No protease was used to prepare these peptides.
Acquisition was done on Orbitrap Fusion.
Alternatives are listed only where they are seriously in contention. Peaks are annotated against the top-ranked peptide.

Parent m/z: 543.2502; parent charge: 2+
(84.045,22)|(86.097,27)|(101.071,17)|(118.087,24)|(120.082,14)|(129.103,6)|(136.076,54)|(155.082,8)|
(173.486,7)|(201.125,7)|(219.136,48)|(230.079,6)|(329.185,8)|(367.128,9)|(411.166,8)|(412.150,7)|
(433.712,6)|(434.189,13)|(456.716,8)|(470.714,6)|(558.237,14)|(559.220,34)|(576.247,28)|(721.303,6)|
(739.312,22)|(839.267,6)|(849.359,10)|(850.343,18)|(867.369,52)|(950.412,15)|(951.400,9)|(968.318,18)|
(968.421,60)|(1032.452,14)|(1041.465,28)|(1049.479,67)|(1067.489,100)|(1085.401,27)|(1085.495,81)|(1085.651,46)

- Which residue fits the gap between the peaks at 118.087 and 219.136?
  The separation is 101.049, consistent with threonine (T) at residue mass 101.048.

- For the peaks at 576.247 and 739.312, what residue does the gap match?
  Between the peaks lies a gap of 163.065, matching tyrosine (Y), for which the residue mass is 163.063.

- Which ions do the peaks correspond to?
  118.087 = y1 +V; 219.136 = y2 +T; 576.247 = b5; 739.312 = b6 +Y; 867.369 = b7 +Q; 968.421 = b8 +T; 201.125 = y2-H2O; 329.185 = y3-H2O; 411.166 = b4-H2O; 412.150 = b4-NH3; 558.237 = b5-H2O; 559.220 = b5-NH3; 721.303 = b6-H2O; 849.359 = b7-H2O; 850.343 = b7-NH3; 950.412 = b8-H2O; 951.400 = b8-NH3; 101.071 = a1; 1085.495 = precursor; 230.079 = int(DN); 84.045 = imm(Q-NH3); 120.082 = imm(F); 136.076 = imm(Y)

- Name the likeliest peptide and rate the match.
  * QADNFYQTV (confident, 99%)

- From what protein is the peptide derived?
  Cysteine-rich motor neuron 1 protein (CRIM1, Q9NZV1), residues 1028 to 1036.

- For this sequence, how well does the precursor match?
  Calc. m/z 543.2485, error +3.0 ppm.

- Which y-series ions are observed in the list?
  y1 and y2.